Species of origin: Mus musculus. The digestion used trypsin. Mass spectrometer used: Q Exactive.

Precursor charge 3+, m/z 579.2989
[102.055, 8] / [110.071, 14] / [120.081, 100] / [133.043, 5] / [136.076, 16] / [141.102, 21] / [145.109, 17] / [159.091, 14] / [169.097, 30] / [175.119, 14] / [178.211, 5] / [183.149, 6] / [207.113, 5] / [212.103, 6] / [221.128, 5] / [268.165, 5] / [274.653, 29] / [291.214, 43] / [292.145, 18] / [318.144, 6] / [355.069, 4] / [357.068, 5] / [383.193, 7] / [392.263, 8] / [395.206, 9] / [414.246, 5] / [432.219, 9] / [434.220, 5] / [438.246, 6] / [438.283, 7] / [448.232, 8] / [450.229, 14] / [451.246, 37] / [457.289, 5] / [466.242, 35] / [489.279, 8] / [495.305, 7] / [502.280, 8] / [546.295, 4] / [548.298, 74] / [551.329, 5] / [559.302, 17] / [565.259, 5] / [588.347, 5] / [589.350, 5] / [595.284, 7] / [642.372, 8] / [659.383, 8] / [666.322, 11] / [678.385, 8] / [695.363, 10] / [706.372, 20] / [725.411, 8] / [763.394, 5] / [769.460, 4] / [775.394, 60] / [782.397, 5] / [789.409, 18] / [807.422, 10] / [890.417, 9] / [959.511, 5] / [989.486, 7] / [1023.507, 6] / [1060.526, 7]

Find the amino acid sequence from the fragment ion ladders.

Taking the precursor at m/z 579.2989 with its charge of 3+, we get a neutral mass of 1734.875 Da.

The y ladder begins at 19.018 (water plus a proton) and is read from the C-terminus:
y1 291.214: +272.196 = K(+144.10)
y2 451.246: +160.032 = C(+57.02)
y3 548.298: +97.052 = P
y4 695.363: +147.065 = F
y5 782.397: +87.034 = S
From the final y ion to the whole peptide (MH+): 953.49 = unidentified residues

b series, N-terminal residue first, counted from a proton (1.007):
b1 292.145: +291.138 = M(+15.99) with the terminal +144.10
b3 502.280: +210.135 = possibly L/I + P (order not shown)
b4 559.302: +57.022 = G
b5 706.372: +147.070 = F
b6 807.422: +101.050 = T

The complement of y 782.397 lies 147.07 from b 807.422: F

Putting the steps together: [iTRAQ4plex]-M[Oxidation][210.135]GFTFSFPC[Carbamidomethyl]K[iTRAQ4plex]. This is not a full sequence.

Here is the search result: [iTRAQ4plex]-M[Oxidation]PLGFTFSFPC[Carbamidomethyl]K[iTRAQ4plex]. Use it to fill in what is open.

210.135: PL, 210.137 by calculation
Peptide mass: 1734.872 Da (calculated).

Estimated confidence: 0.99
Annotated peaks: y1 at 291.21, y2 at 451.25, y3 at 548.30, y3++ at 274.65, y4 at 695.36, y5 at 782.40, b1 at 292.15, b3 at 502.28, b4 at 559.30, b5 at 706.37, b6 at 807.42, y2-NH3 at 434.22, y5-NH3++ at 383.19, b3-CH4SO at 438.28, b4-CH4SO at 495.31, b5-CH4SO at 642.37, b6-H2O at 789.41, b8-H2O at 1023.51, PLG internal at 268.17, F immonium at 120.08, C(cam) immonium at 133.04, tag ion at 145.11